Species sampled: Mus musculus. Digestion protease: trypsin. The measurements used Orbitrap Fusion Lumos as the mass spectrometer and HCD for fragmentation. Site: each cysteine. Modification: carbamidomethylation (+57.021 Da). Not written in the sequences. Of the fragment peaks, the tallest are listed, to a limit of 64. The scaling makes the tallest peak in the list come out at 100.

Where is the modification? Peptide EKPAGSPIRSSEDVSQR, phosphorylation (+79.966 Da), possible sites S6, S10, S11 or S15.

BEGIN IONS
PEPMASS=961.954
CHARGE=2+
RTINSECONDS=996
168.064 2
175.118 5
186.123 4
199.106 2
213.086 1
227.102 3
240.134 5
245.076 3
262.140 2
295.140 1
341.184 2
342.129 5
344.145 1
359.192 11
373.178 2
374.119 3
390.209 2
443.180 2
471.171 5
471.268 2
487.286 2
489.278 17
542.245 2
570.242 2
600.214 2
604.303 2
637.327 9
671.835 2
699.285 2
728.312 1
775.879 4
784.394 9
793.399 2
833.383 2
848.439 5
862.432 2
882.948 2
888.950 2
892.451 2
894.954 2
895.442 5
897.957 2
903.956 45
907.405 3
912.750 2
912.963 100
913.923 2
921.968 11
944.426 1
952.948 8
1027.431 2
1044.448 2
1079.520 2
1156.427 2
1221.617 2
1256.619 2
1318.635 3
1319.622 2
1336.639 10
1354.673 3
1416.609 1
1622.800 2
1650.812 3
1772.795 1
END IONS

A modification at S6 accounts for y11++ at 637.327 and y8+ at 907.405, whereas one at S10 does not. Supporting ion data: y11++ at 637.327 and y8+ at 907.405. Fit: S6, not S11. The observation of y4+ at 489.278, y11++ at 637.327 and y8+ at 907.405 is consistent with S6 and inconsistent with S15. The modified residue is S6: EKPAGS(ph)PIRSSEDVSQR.

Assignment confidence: almost certain
Fragment annotation:
m/z 912.963: prec-H3PO4++
m/z 489.278: y4+
m/z 1336.639: b13-H3PO4+
m/z 784.394: y15-H3PO4++
m/z 637.327: y11++
m/z 952.948: prec-H2O++
m/z 848.439: y16-H3PO4++
m/z 175.118: y1+
m/z 240.134: b2-H2O+
m/z 907.405: y8+
m/z 1650.812: b16-H3PO4+
m/z 245.076: internal-ED
m/z 671.835: y12-H3PO4++
m/z 1256.619: y11-NH3+
m/z 604.303: y5+
m/z 833.383: y15++
m/z 1221.617: b12-H3PO4+
m/z 390.209: y3+
m/z 373.178: y3-NH3+
m/z 471.268: y4-H2O+
m/z 344.145: internal-EDV
m/z 1416.609: b13-H2O+